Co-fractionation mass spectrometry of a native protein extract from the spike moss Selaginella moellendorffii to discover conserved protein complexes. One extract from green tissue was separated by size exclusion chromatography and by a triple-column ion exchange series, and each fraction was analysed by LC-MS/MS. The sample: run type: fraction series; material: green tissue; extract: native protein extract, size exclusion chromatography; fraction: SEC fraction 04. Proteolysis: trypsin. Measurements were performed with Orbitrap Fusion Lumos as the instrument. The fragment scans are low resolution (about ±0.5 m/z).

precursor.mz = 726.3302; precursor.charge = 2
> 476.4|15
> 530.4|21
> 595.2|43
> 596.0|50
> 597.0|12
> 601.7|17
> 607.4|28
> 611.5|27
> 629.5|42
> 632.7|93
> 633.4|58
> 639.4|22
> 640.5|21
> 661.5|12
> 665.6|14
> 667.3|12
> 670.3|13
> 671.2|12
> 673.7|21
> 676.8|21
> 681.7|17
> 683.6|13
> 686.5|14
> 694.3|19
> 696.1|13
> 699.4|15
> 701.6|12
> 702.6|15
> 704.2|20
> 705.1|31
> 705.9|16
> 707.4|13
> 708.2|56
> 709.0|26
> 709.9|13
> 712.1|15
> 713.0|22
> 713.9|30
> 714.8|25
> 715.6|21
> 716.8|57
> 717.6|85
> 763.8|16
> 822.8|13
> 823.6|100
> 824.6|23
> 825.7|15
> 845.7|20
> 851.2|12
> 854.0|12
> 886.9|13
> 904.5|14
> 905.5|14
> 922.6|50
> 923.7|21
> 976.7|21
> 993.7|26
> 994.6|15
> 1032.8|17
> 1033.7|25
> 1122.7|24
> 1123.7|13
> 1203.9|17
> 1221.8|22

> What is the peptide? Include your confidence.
{"MVVEAVTDMGEDR": 0.99}

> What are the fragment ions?
y4 at 476.4, b5 at 530.4, y5 at 607.4, b6-H2O or y11²⁺ at 611.5, b6 at 629.5, parent-H2O²⁺ at 717.6, y7 at 823.6, y7 isotope at 824.6, b8 at 845.7, y8 at 922.6, y8 isotope at 923.7, b9 at 976.7, y9 at 993.7, y9 isotope at 994.6, b10 at 1033.7, y10 at 1122.7, y10 isotope at 1123.7, y11 at 1221.8